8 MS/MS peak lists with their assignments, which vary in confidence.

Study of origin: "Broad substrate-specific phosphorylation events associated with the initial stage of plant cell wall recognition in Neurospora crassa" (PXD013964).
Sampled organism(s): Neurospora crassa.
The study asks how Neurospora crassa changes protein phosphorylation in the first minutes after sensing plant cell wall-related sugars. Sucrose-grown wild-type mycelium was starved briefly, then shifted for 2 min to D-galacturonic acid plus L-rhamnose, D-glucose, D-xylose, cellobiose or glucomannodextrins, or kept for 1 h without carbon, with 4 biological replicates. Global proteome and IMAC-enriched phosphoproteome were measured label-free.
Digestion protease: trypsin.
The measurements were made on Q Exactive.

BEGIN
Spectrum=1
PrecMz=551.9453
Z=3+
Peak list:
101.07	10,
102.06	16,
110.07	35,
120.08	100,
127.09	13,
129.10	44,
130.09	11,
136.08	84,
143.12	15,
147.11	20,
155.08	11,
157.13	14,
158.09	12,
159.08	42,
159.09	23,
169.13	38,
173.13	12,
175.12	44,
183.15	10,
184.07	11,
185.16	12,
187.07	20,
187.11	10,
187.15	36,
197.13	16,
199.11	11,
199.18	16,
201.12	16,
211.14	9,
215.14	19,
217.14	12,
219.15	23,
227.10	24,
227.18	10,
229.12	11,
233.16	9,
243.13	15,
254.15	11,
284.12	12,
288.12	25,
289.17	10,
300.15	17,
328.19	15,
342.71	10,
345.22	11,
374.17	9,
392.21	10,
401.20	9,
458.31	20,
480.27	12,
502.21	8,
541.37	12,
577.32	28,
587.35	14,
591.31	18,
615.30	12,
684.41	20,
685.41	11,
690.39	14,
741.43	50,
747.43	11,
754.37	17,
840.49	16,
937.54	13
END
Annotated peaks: 101.07 (Imm-Q); 129.10 (y(1)-H2O); 130.09 (y(1)-NH3); 136.08 (Imm-Y); 147.11 (y(1)); 159.08 (a(2)); 187.07 (b(2)); 201.12 (y(2)-NH3); 300.15 (b(3)); 392.21 (y(4)); 591.31 (y(6)); 754.37 (y(7))
Proposed sequence: DAIDALSTLYAQSSAK
Match confidence: probable
Molecular formula: C71H116N18O27; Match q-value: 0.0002; Neutral mass: 1652.814 Da

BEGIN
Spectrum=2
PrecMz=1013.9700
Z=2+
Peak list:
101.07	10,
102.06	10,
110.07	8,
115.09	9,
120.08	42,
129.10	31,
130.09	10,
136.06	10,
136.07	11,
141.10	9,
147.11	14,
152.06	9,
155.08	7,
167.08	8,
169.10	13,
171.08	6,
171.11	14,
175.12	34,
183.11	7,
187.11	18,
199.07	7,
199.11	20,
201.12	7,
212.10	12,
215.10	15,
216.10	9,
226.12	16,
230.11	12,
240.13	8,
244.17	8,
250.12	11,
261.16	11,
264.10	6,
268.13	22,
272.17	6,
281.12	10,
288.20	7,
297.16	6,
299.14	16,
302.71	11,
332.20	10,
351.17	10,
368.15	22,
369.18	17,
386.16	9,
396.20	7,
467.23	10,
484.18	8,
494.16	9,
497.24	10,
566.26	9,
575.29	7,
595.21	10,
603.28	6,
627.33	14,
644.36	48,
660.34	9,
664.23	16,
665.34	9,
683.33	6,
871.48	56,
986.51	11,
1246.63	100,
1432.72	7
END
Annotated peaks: 101.07 (Imm-Q); 136.07 (Imm-Y); 169.10 (internal-SV-H2O); 171.11 (a(2)); 175.12 (y(1)); 187.11 (internal-SV); 199.11 (b(2)); 212.10 (internal-TQ-H2O); 216.10 (internal-QS); 226.12 (internal-PQ); 230.11 (internal-TQ); 268.13 (b(3)-H3PO4); 288.20 (y(2)); 369.18 (b(4)-H3PO4); 494.16 (internal-PS[Phospho]TQ); 497.24 (b(5)-H3PO4); 575.29 (y(10)(2+)); 595.21 (b(5)); 603.28 (internal-PYDGGI); 627.33 (y(5)-NH3); 644.36 (y(5)); 664.23 (b(6)-H2O); 683.33 (b(7)-H3PO4); 871.48 (y(8)); 986.51 (y(9)); 1246.63 (y(11)); 1432.72 (y(13))
Proposed sequence: TPS[Phospho]TQSVPYDGGIPQMLR
Match confidence: likely
Other contenders: TPST[Phospho]QSVPYDGGIPQMLR - unlikely
The fragments leave the site open.
Neutral mass: 2025.925 Da

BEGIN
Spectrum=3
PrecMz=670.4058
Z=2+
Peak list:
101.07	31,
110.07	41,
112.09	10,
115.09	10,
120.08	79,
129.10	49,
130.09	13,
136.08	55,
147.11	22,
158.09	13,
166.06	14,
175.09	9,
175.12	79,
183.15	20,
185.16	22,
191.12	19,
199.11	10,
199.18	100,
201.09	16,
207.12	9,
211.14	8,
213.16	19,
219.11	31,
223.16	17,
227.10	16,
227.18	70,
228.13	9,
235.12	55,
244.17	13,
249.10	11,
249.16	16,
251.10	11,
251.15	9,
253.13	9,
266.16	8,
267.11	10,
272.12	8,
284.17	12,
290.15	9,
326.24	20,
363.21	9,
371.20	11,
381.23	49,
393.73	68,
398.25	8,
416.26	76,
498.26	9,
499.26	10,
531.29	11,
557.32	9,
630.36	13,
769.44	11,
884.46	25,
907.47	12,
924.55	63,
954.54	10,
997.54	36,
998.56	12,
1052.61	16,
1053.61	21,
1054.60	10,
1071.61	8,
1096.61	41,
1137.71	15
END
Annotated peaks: 101.07 (Imm-Q); 112.09 (Imm-R-NH3); 158.09 (y(1)-NH3); 175.12 (y(1)); 185.16 (internal-IV-CO); 199.18 (a(2)); 213.16 (internal-IV); 227.18 (b(2)); 326.24 (b(3)); 371.20 (internal-DRV); 393.73 (y(6)(2+)); 398.25 (y(3)-H2O); 416.26 (y(3)); 499.26 (internal-RVDQ); 531.29 (y(4)); 557.32 (y(9)(2+)); 630.36 (y(5)); 769.44 (y(6)-NH3); 884.46 (y(7)-NH3); 924.55 (b(8)); 997.54 (y(8)-NH3); 1052.61 (b(9)); 1053.61 (b(9) 13C); 1096.61 (y(9)-NH3)
Proposed sequence: LIVLDRVDQLR
Match confidence: confident
Molecular formula: C59H106N18O17; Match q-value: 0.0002; Neutral mass: 1338.797 Da

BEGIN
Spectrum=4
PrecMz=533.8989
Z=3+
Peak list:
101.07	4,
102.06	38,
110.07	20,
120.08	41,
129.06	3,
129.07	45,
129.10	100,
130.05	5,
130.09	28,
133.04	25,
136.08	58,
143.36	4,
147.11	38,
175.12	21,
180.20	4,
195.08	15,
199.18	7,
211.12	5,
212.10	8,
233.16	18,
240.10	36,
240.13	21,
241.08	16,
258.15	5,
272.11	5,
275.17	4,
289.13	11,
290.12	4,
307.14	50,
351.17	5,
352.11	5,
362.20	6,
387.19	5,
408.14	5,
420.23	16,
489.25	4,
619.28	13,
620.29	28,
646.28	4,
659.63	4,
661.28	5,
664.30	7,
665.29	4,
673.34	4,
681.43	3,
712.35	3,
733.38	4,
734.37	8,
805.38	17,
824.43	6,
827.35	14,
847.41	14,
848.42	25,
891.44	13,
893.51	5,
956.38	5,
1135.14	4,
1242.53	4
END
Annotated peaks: 101.07 (Imm-Q); 102.06 (a(1)); 129.10 (y(1)-H2O); 130.09 (y(1)-NH3); 133.04 (Imm-C(cam)); 136.08 (Imm-Y); 147.11 (y(1)); 240.10 (b(2)-H2O); 241.08 (b(2)-NH3); 289.13 (y(2)-H2O); 290.12 (y(2)-NH3); 307.14 (y(2)); 408.14 (internal-YED); 420.23 (y(3)); 646.28 (y(5)-H2O); 664.30 (y(5)); 827.35 (y(6))
Proposed sequence: EQEEKEYEDLC[Carbamidomethyl]K
Match confidence: confident
Molecular formula: C66H102N16O28S; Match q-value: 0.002; Neutral mass: 1598.675 Da

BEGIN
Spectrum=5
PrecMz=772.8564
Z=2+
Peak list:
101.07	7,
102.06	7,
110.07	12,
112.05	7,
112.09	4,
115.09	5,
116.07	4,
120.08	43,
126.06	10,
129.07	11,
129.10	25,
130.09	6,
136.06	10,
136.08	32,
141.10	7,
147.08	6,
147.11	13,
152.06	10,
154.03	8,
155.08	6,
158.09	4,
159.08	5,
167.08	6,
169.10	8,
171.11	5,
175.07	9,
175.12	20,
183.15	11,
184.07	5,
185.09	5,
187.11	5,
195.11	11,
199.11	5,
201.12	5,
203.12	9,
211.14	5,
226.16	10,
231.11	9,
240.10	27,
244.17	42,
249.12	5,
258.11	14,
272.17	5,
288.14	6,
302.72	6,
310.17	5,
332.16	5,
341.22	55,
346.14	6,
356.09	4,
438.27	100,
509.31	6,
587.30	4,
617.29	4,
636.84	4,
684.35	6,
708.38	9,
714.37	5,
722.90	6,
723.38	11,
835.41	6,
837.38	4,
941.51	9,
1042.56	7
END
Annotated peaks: 120.08 (Imm-F); 129.10 (y(1)-H2O); 130.09 (y(1)-NH3); 141.10 (internal-AP-CO); 147.08 (a(2)); 147.11 (y(1)); 159.08 (internal-TG); 169.10 (internal-AP); 171.11 (internal-GL); 175.07 (b(2)); 195.11 (internal-PP); 226.16 (y(2)-H2O); 231.11 (internal-FT-H2O); 244.17 (y(2)); 249.12 (internal-FT); 258.11 (b(3)-H3PO4); 341.22 (y(3)); 356.09 (b(3)); 438.27 (y(4)); 509.31 (y(5)); 636.84 (y(12)-H3PO4(2+)); 941.51 (y(9)); 1042.56 (y(10))
Proposed sequence: SST[Phospho]FTGLDFAPPPK
Match confidence: probable
Molecular formula: C68H102N15O24P; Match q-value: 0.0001; Neutral mass: 1543.698 Da

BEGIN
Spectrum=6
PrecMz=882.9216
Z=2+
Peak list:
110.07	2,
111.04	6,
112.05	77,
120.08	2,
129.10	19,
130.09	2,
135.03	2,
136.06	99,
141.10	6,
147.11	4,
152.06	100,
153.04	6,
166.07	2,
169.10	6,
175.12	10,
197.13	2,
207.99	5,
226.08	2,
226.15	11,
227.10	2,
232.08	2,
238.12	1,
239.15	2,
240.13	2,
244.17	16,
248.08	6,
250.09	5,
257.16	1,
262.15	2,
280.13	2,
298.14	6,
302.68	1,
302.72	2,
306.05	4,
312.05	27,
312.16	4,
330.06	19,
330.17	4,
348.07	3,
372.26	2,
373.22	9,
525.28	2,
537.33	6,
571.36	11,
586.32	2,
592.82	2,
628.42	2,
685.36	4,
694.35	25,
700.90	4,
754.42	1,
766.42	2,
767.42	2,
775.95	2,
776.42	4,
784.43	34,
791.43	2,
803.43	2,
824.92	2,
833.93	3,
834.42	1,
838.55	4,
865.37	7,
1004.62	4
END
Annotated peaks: 129.10 (y(1)-H2O); 130.09 (y(1)-NH3); 141.10 (a(2)); 147.11 (y(1)); 169.10 (b(2)); 226.15 (y(2)-H2O); 244.17 (y(2)); 280.13 (b(3)-H2O); 298.14 (b(3)); 372.26 (y(3)); 586.32 (y(10)-H3PO4(2+)); 628.42 (y(5)); 685.36 (y(12)-H3PO4(2+)); 833.93 (precursor-H3PO4(2+)); 838.55 (y(7)); 1004.62 (y(9)-H3PO4)
Proposed sequence: APEPTS[Phospho]PS[Phospho]PIKQKPK
Match confidence: likely
Neutral mass: 1763.829 Da

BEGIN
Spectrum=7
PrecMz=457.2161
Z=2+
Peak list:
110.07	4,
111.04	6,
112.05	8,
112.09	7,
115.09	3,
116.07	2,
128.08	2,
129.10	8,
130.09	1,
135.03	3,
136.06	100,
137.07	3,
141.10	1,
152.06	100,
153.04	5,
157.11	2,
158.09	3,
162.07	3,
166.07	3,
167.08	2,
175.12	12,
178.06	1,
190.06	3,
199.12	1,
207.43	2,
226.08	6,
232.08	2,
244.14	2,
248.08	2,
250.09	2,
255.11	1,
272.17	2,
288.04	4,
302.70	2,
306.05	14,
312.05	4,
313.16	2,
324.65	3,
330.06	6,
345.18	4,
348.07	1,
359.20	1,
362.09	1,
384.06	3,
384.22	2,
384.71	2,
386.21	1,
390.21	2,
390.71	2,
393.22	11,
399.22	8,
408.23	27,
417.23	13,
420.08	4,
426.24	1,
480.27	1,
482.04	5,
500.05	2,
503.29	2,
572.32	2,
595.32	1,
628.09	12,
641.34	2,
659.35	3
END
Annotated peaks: 112.09 (Imm-R-NH3); 157.11 (y(1)-H2O); 158.09 (y(1)-NH3); 175.12 (y(1)); 244.14 (b(2)); 313.16 (b(3)-H3PO4); 390.21 (y(3)); 408.23 (precursor-H3PO4(2+)); 426.24 (b(4)-H3PO4); 503.29 (y(4)); 572.32 (y(5)-H3PO4); 641.34 (b(6)-H3PO4); 659.35 (y(6)-H3PO4)
Proposed sequence: RSS[Phospho]ITNR
Match confidence: probable
Molecular formula: C32H61N14O15P; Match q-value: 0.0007; Neutral mass: 912.418 Da

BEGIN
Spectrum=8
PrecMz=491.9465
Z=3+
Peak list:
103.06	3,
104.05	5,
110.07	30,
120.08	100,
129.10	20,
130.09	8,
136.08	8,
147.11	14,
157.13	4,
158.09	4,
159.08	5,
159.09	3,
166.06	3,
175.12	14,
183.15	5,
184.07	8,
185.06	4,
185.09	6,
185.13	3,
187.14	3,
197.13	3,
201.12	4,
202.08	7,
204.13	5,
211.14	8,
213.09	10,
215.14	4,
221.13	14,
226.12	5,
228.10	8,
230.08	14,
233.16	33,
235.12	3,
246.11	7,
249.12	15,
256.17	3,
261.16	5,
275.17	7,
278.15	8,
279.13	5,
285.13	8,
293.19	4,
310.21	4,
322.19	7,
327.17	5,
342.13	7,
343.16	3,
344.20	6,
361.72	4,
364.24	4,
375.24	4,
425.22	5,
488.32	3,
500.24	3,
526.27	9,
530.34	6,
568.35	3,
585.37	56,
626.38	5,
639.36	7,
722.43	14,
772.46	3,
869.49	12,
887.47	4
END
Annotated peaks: 110.07 (Imm-H); 120.08 (Imm-F); 158.09 (y(1)-NH3); 159.08 (internal-TG); 175.12 (y(1)); 183.15 (internal-PI-CO); 187.14 (internal-LT-CO); 197.13 (internal-LT-H2O); 201.12 (internal-VT); 211.14 (internal-PI); 215.14 (internal-LT); 228.10 (internal-TGS-H2O); 233.16 (a(2)); 235.12 (internal-HP); 246.11 (internal-TGS); 261.16 (b(2)); 285.13 (internal-FH); 293.19 (y(5)(2+)); 310.21 (internal-PIV); 344.20 (b(3)-H2O); 361.72 (y(6)(2+)); 375.24 (y(3)); 488.32 (y(4)); 568.35 (y(5)-NH3); 585.37 (y(5)); 722.43 (y(6)); 869.49 (y(7))
Proposed sequence: FLTGSVFHPIVTR
Match confidence: confident
Molecular formula: C70H108N18O17; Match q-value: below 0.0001; Neutral mass: 1472.818 Da